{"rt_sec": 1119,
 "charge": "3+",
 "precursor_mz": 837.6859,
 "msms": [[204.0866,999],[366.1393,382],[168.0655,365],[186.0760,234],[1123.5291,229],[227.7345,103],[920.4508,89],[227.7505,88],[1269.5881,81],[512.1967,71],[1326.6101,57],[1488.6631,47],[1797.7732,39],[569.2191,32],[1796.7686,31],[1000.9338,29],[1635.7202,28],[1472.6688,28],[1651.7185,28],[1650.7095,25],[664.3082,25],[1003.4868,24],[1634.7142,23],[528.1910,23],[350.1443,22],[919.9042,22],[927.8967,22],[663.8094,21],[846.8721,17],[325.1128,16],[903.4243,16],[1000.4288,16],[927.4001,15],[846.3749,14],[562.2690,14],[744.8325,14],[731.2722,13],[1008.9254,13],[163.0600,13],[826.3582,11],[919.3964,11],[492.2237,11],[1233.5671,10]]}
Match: none found

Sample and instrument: enzyme=trypsin. Fragmentation used: HCD.